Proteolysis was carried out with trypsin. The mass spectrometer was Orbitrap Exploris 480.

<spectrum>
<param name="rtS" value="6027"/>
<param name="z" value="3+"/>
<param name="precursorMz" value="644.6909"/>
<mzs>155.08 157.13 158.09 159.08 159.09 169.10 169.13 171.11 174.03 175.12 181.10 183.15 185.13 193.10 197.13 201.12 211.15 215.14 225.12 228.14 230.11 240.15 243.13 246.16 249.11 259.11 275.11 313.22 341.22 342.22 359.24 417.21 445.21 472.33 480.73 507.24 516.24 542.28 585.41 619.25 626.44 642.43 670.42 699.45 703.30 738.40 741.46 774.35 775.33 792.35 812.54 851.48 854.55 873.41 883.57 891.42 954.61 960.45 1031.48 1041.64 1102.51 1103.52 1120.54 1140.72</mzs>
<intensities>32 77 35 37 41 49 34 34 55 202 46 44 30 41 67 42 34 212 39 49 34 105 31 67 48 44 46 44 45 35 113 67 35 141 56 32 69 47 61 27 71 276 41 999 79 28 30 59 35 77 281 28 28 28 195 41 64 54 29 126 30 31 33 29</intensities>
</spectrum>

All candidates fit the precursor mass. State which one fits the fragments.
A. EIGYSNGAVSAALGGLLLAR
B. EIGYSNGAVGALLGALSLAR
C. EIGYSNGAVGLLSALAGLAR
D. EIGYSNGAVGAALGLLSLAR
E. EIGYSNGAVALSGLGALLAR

A - EIGYSNGAVSAALGGLLLAR. The number of matched b and y ions is 16 for A, 8 for B, 8 for C, 8 for D and 9 for E.

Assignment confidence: very strong
Ions assigned: y1+ 175.12; y2+ 246.16; y3+ 359.24; y4+ 472.33; y5+ 585.41; y6+ 642.43; y7+ 699.45; y8+ 812.54; y9+ 883.57; y10+ 954.61; y11+ 1041.64; y12+ 1140.72; b2+ 243.13; b8+ 792.35; b9+ 891.42; b12+ 1120.54; y1-NH3+ 158.09; y3-NH3+ 342.22; b2-H2O+ 225.12; b4-H2O+ 445.21; b7-H2O+ 703.30; b8-H2O+ 774.35; b8-NH3+ 775.33; b9-H2O+ 873.41; b10-H2O+ 960.45; b11-H2O+ 1031.48; b12-H2O+ 1102.51; a2+ 215.14; internal AL-CO 157.13; internal SA 159.08; internal IG 171.11; internal AL 185.13; internal GAV 228.14; internal SAA 230.11; internal SNG 259.11; internal LGGL 341.22; b12-H2O+ M+1 1103.52